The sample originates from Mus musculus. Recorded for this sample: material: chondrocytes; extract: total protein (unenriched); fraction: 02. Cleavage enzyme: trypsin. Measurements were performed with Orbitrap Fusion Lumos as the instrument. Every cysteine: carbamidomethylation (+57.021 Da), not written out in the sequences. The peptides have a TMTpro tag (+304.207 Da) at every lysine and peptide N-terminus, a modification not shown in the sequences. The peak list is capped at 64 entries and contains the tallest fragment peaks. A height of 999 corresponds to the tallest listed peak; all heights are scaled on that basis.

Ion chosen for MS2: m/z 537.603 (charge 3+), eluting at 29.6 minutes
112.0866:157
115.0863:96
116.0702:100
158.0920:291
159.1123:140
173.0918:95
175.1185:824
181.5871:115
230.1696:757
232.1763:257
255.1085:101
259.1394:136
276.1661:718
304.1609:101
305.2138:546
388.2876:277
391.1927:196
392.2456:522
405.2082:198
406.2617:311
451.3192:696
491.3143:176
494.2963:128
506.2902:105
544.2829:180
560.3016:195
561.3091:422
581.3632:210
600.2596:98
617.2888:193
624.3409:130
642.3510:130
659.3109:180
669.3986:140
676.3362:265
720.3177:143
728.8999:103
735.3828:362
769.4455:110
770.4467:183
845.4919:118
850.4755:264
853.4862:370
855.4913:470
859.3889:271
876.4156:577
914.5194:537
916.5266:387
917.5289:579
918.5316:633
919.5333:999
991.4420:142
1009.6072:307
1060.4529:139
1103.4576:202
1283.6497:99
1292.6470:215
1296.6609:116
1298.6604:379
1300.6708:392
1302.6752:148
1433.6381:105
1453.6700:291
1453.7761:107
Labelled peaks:
175.1185 → y1
276.1661 → y2
876.4156 → y7
305.2138 → whole tag
392.2456 → b1
561.3091 → y4
735.3828 → b4
158.0920 → y1-NH3
859.3889 → y7-NH3
676.3362 → y5
1103.4576 → y9-NH3
405.2082 → y3
544.2829 → y4-NH3
659.3109 → y5-NH3
491.3143 → b2
112.0866 → Imm-R-NH3
991.4420 → y8
259.1394 → y2-NH3
Plausible peptides:
1) SVEDAEDRETR (almost certain)
Mods: only the fixed ones
Elemental formula: C58[13C]7H108N18[15N]2O27
Calculated monoisotopic mass: 1609.7868 Da
Order taken from the database: A5-E6